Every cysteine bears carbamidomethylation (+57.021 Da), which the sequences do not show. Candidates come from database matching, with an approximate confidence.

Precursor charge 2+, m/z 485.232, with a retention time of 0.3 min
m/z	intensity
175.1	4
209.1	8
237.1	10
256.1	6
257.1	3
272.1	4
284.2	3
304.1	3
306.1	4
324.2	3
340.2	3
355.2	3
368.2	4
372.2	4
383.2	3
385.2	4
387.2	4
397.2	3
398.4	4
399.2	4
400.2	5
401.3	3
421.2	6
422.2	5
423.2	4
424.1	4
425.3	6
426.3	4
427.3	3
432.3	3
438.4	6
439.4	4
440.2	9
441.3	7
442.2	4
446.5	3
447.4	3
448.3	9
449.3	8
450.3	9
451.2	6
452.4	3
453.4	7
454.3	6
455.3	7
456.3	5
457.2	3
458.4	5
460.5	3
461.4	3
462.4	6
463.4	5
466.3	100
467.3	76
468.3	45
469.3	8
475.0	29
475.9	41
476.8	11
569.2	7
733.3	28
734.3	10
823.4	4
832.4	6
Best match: HVGGDELDK [90%]
PTMs: none
Chemical formula: C40H64N12O16
Calculated monoisotopic mass: 968.4563 Da
Share of listed intensity explained: 35%
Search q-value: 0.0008
Order not shown by the fragments: G3-D5, E6-D8
Annotated peaks:
209.1  a2
237.1  b2
448.3  b5-H2O
466.3  b5
475.9  parent-H2O^2+
733.3  y7
734.3  y7 13C
823.4  b8
832.4  y8

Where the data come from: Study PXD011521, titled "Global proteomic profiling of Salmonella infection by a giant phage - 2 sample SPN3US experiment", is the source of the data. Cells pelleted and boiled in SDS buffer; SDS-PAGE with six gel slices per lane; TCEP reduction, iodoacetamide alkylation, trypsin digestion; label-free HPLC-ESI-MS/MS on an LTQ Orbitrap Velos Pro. The proteins were cleaved with trypsin. What were the spectra measured on? LTQ Orbitrap Velos. Fragment tolerance: 0.5 m/z.